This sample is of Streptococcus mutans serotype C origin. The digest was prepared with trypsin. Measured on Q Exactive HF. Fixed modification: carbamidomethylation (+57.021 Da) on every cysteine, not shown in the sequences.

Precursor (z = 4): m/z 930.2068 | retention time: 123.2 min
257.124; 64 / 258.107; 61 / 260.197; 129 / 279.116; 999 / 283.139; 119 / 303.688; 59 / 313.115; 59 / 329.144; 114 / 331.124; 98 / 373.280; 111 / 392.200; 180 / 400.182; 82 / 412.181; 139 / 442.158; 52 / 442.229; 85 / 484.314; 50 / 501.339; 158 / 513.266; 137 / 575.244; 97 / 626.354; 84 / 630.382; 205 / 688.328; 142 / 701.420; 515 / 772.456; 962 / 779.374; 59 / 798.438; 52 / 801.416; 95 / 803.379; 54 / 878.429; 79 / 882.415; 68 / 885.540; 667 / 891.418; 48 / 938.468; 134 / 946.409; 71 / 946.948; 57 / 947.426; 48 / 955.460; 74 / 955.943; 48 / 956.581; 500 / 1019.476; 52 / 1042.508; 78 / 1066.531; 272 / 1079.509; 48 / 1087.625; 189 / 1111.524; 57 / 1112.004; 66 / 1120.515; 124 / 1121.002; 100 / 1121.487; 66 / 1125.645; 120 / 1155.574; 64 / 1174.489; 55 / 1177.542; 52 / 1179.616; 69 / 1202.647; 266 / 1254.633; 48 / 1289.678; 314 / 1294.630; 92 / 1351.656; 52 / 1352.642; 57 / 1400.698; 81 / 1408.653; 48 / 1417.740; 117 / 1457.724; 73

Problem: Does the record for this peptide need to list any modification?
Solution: No, none to report.

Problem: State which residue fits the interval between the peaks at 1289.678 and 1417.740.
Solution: A difference of 128.062 is observed; it matches glutamine (Q), residue mass 128.059.

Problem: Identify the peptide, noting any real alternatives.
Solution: FMLPNAEYLIHQPMGGTGGGTQQSDMAIAAEQLLK (confidence 99%)

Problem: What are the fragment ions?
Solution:
* 257.124 = internal-QQ
* 258.107 = internal-EQ
* 260.197 = y2
* 279.116 = b2
* 283.139 = internal-PNA
* 313.115 = internal-QSD-H2O
* 329.144 = internal-AEQ
* 331.124 = internal-QSD
* 373.280 = y3
* 392.200 = b3
* 400.182 = internal-AAEQ
* 412.181 = internal-PNAE
* 442.229 = internal-AEQL
* 484.314 = y4-NH3
* 501.339 = y4
* 575.244 = internal-PNAEY
* 630.382 = y5
* 688.328 = internal-PNAEYL
* 701.420 = y6
* 772.456 = y7
* 803.379 = b7
* 885.540 = y8
* 956.581 = y9
* 1087.625 = y10
* 1202.647 = y11
* 1289.678 = y12
* 1400.698 = y13-NH3
* 1417.740 = y13
* 1457.724 = b12

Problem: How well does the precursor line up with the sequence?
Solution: The computed m/z is 930.2073; the error is therefore -0.5 ppm.